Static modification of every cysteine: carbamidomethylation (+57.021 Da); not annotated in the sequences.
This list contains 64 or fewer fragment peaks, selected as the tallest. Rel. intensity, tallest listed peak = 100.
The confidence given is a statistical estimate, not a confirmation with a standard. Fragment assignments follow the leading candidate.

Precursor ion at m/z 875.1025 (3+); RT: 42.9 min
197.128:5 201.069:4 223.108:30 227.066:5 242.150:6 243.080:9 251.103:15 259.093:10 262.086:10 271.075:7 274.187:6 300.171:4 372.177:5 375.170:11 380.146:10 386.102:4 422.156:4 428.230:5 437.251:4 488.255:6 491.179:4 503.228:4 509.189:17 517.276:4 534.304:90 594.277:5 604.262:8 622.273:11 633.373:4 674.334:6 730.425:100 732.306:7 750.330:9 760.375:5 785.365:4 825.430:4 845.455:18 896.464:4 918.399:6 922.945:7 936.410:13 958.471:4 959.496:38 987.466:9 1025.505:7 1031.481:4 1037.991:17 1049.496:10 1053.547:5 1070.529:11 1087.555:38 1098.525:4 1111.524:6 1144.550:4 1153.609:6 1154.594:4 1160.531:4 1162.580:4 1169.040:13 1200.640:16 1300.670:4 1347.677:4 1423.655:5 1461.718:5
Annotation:
274.187  y2 +VR
437.251  y3 +Y
534.304  y4 +P
633.373  y5 +V
730.425  y6 +P
845.455  y7 +D
959.496  y8 +N
1087.555  y9 +Q
1200.640  y10 +I
1347.677  y11 +M(+15.99)
674.334  y11^2+
1461.718  y12 +N
251.103  b2 +SY
380.146  b3 +E
509.189  b4 +E
622.273  b5 +L
750.330  b6 +Q
936.410  b7 +W
1049.496  b8 +L
1162.580  b9 +L
1423.655  b11 +NM(+15.99)
517.276  y4-NH3
1070.529  y9-NH3
491.179  b4-H2O
604.262  b5-H2O
918.399  b7-H2O
1031.481  b8-H2O
223.108  a2
594.277  a5
197.128  int PV
242.150  int LQ
259.093  int EE
262.086  int NM(+15.99)
300.171  int WL
372.177  int EEL
375.170  int LNM(+15.99)
422.156  int YEE
428.230  int LQW
488.255  int LLNM(+15.99)
503.228  int NM(+15.99)IQ
Potential peptides:
#1 SYEELQWLLNM(+15.99)IQNDPVPYVR (confidence 99%)
Modified residues: oxidation on M11 | Molecular formula: C119H179N29O36S | Intensity explained: 80% | Backbone bonds with an ion: 18 of 20

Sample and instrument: The origin of the sample is Homo sapiens. Sample details: strain: HEK293T; material: cells; treatment: MAGED2 wild type bait; genotype: MAGED2 wild type. The protein sample was treated with trypsin for digestion. Fragmentation | HCD.